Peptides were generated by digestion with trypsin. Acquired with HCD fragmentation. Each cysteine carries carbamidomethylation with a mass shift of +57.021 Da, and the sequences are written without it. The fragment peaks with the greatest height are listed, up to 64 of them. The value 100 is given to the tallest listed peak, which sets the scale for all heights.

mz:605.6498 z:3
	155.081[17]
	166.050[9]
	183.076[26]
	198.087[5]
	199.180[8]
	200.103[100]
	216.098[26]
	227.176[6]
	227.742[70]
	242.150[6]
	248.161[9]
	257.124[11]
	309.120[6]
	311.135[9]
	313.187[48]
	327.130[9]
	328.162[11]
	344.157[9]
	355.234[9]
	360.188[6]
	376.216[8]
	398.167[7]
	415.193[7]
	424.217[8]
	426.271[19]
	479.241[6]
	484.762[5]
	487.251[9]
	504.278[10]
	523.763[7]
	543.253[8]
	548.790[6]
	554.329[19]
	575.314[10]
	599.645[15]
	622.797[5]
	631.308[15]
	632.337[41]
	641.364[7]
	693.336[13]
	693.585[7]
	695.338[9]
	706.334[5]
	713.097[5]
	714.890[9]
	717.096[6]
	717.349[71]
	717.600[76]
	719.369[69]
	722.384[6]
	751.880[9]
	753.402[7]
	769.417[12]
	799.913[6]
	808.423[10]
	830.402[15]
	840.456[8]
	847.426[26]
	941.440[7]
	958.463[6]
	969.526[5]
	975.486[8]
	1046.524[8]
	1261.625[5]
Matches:
* AQLLQSQAQQSGAQQTK (firm, 99%)
Calculated monoisotopic mass: 1813.9282 Da
Share of listed intensity explained: 64%
Measured neutral mass: 1813.928 Da
Cleavage: one end was not made by the enzyme
Explained peaks:
	155.081[17] [?]
	166.050[9] [?]
	183.076[26] [b2-NH3]
	198.087[5] [QS-H2O internal]
	199.180[8] [LL-CO internal]
	200.103[100] [b2]
	216.098[26] [QS internal]
	227.176[6] [LL internal]
	227.742[70] [?]
	242.150[6] [QL internal]
	248.161[9] [y2]
	257.124[11] [QQ internal]
	309.120[6] [?]
	311.135[9] [?]
	313.187[48] [b3]
	327.130[9] [?]
	328.162[11] [QAQ internal]
	344.157[9] [QSQ internal]
	355.234[9] [QLL internal]
	360.188[6] [y7^2]
	376.216[8] [y3]
	398.167[7] [?]
	415.193[7] [QSQA internal]
	424.217[8] [y8^2]
	426.271[19] [b4]
	479.241[6] [y9-H2O^2]
	484.762[5] [?]
	487.251[9] [y4-NH3]
	504.278[10] [y4]
	523.763[7] [y10^2]
	543.253[8] [?]
	548.790[6] [?]
	554.329[19] [b5]
	575.314[10] [y5]
	599.645[15] [precursor-H2O^3]
	622.797[5] [y12-NH3^2]
	631.308[15] [y12^2]
	632.337[41] [y6]
	641.364[7] [b6]
	693.336[13] [?]
	693.585[7] [?]
	695.338[9] [y13^2]
	706.334[5] [?]
	713.097[5] [?]
	714.890[9] [?]
	717.096[6] [?]
	717.349[71] [?]
	717.600[76] [?]
	719.369[69] [y7]
	722.384[6] [?]
	751.880[9] [y14^2]
	753.402[7] [?]
	769.417[12] [b7]
	799.913[6] [y15-NH3^2]
	808.423[10] [y15^2]
	830.402[15] [y8-NH3]
	840.456[8] [b8]
	847.426[26] [y8]
	941.440[7] [?]
	958.463[6] [y9-NH3]
	969.526[5] [?]
	975.486[8] [y9]
	1046.524[8] [y10]
	1261.625[5] [?]